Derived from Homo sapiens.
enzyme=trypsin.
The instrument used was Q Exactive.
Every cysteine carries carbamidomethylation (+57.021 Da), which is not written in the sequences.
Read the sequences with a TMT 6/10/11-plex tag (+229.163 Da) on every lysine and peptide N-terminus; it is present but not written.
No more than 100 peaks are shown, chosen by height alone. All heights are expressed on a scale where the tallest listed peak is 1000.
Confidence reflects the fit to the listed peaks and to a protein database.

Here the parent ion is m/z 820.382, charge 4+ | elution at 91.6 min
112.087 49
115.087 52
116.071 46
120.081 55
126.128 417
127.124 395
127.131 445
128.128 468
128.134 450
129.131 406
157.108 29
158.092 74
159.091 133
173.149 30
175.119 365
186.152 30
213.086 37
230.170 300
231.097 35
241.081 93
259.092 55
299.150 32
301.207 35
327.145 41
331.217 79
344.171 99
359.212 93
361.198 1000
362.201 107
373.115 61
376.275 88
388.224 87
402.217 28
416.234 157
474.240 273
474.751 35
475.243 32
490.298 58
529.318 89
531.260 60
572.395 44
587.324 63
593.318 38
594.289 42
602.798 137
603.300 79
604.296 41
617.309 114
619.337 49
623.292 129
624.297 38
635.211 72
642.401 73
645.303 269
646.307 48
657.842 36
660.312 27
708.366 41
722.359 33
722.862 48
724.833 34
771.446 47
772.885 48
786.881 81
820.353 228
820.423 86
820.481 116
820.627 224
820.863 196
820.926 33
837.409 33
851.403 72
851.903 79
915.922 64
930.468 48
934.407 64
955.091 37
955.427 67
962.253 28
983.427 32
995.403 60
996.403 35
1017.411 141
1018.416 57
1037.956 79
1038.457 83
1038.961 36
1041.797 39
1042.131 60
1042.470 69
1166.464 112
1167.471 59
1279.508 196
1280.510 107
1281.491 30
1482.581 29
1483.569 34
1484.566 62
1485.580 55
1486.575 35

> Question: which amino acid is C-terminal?
The residue is arginine (R).

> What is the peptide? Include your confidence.
ADLLQ[Deamidated]REEEEEEEEDQEGDRETTIR, confident

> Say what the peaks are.
128.128: reporter ion, 128.134: reporter ion, 127.131: reporter ion, 126.128: reporter ion, 129.131: reporter ion, 127.124: reporter ion, 175.119: y1, 230.170: intact tag, 416.234: b2, 602.798: y10^2, 529.318: b3, 388.224: y6^2, 1038.457: b15^2+i, 786.881: b11^2, 603.300: y10^2+i, 1037.956: b15^2, 851.903: b12^2+i, 158.092: y1-NH3, 642.401: b4, 851.403: b12^2, 955.427: y23^3+i, 915.922: b13^2, 490.298: y4, 112.087: imm R-NH3, 619.337: y5, 722.862: b10^2+i, 930.468: y8-NH3, 771.446: b5, 594.289: y10-NH3^2, 593.318: b8^2, 955.091: y23^3, 657.842: b9^2, 1038.961: b15^2+2i, 301.207: b1, 724.833: y12^2, 722.359: b10^2, 157.108: y1-H2O, 660.312: y11^2